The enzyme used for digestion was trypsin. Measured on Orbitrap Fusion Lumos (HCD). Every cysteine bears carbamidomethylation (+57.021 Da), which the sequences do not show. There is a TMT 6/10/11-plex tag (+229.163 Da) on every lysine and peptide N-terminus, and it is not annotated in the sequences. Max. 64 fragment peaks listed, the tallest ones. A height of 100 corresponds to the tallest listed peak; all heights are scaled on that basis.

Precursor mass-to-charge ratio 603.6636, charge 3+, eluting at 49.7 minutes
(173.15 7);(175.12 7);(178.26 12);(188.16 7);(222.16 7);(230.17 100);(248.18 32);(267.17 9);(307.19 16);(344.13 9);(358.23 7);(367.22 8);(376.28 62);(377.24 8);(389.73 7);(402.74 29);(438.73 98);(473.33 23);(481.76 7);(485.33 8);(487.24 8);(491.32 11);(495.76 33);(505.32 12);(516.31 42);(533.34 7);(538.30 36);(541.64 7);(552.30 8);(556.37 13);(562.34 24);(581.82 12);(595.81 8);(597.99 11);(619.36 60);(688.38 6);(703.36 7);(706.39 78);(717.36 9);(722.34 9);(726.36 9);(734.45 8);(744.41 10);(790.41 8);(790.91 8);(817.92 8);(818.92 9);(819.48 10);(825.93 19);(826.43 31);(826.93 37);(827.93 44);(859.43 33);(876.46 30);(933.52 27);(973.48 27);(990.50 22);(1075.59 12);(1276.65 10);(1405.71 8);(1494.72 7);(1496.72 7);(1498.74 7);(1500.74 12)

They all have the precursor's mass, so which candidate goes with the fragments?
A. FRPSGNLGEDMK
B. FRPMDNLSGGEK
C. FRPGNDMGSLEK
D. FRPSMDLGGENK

(B)

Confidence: 0.99
What each peak is: 230.17 (whole tag) | 267.17 (b2++) | 307.19 (b3-NH3++) | 344.13 (internal PMD) | 376.28 (y1) | 377.24 (b1) | 438.73 (b5++) | 487.24 (b6-NH3++) | 495.76 (b6++) | 505.32 (y2) | 516.31 (b2-NH3) | 533.34 (b2) | 552.30 (b7++) | 562.34 (y3) | 595.81 (b8++) | 597.99 (precursor-NH3+++) | 619.36 (y4) | 688.38 (y5-H2O) | 706.39 (y5) | 717.36 (b11++) | 744.41 (b4-NH3) | 819.48 (y6) | 859.43 (b5-NH3) | 876.46 (b5) | 933.52 (y7) | 973.48 (b6-NH3) | 990.50 (b6) | 1276.65 (y10)